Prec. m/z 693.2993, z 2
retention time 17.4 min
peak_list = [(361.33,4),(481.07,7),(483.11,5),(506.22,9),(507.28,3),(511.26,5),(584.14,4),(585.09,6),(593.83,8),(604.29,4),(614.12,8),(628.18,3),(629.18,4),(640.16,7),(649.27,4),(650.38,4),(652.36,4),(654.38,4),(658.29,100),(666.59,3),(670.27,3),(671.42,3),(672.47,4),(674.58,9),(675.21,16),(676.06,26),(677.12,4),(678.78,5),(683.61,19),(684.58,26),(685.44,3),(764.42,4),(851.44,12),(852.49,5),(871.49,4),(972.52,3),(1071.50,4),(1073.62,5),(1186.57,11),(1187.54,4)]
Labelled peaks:
* 361.33 = y(3)
* 851.44 = y(7)
* 1071.50 = y(9)
* 1186.57 = y(10)
* 593.83 = y(10)++
* 684.58 = precursor-H2O++
* 852.49 = y(7) isotope
* 1187.54 = y(10) isotope
Top candidate: AQDGYSC[Carbamidomethyl]GWVSR
Match probability: 0.99
Other candidates: none in contention
Modifications: carbamidomethylation on C7; Intensity explained: 20%; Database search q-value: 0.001; Protein: UvrB/uvrC_motif_containing_protein_-_putative (LINF_190007300, A0A6L0X966); Position in protein: 33-44; Protein's organism: Leishmania infantum; Order not shown by the fragments: A1-Q2, G4-Y5, S6-W9, V10-R12

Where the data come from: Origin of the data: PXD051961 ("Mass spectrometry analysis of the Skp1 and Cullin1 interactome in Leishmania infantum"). Organism(s): Leishmania infantum. Affinity purification–mass spectrometry was used to define the interactomes of the Cullin-1-RING ligase components SKP1 and CUL1 in Leishmania infantum promastigotes. Lines expressing endogenously tagged 3xmyc-mCherry::SKP1 or 3xmyc-mCherry::CUL1 (three replicates each) were immunoprecipitated with anti-myc beads and compared to the untagged parental Cas9 T7 line (two replicates) as a negative control. Sample conditions: material: promastigote cells; genotype: 3xmyc-mCherry::CUL1 tagged; treatment: anti-myc pull-down, bait CUL1; extract: anti-myc immunoprecipitate, on-bead tryptic digest. Enzyme: trypsin. Peptides were fragmented with CID and the spectra were recorded on LTQ Orbitrap Velos. Fragment m/z values are accurate only to about 0.5.